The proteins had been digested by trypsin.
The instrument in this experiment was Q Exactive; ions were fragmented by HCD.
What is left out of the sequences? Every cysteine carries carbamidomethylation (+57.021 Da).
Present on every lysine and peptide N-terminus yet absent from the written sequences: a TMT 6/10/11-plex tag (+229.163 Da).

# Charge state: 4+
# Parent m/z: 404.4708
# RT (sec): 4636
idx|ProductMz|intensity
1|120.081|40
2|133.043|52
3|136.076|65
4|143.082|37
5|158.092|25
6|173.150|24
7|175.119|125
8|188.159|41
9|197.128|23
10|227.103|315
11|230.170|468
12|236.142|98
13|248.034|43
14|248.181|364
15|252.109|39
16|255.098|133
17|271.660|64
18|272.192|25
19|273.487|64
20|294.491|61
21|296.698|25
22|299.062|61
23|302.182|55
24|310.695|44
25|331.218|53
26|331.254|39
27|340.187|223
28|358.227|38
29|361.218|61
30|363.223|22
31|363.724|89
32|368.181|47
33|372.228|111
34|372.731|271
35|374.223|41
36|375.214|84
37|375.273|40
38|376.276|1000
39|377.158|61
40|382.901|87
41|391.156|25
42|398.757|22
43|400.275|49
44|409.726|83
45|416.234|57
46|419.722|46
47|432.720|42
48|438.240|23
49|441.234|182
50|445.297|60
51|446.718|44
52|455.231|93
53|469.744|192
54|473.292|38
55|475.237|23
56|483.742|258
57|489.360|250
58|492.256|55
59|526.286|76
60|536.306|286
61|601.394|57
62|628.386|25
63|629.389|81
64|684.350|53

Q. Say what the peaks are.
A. [(133.043, "C(cam) immonium"), (230.170, "cleaved tag"), (302.182, "b3-NH3++"), (310.695, "b3++"), (375.214, "b4++"), (376.276, "y1"), (446.718, "b5-NH3++"), (455.231, "b5++"), (483.742, "b6++"), (536.306, "y2")]

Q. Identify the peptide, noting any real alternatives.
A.
#1 RPHECGICK, probability 0.99

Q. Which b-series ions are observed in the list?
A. b3, b4, b5 and b6.